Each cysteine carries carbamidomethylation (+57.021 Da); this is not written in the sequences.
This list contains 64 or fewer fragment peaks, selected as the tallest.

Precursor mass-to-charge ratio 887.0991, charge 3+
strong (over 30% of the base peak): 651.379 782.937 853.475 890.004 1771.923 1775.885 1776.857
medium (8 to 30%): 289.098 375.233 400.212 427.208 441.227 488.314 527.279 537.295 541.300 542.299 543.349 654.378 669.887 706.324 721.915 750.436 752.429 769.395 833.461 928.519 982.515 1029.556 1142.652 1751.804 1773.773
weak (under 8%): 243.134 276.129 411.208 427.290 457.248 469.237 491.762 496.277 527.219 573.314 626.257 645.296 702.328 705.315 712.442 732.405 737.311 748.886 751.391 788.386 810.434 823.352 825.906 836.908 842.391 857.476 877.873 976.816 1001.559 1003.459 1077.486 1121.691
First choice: VAQELLDGYCQETGIETTYLVTR
Confidence: 90%
Modifications: only the fixed ones
Elemental formula: C115H183N29O41S
Explained intensity: 21%
Bonds covered: 8 of 22
Protein: Galactokinase (Amuc_0969, B2UQR6)
Location: 359-381
Organism: Akkermansia muciniphila
Peak annotations:
  375.233 y3
  488.314 y4
  491.762 y8 2+
  541.300 b5
  651.379 y5
  654.378 b6
  751.391 b7-H2O
  752.429 y6
  853.475 y7
  982.515 y8
  1003.459 y17 2+

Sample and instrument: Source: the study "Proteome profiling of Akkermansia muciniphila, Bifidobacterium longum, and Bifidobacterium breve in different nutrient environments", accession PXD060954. The specimen is from Akkermansia muciniphila ATCC BAA-835. Recorded for this sample: strain: ATCC BAA-835; treatment: monoculture; medium: BHI base medium; material: cell pellet; time: 24 h. The digesting enzyme was trypsin. Measured on timsTOF Pro.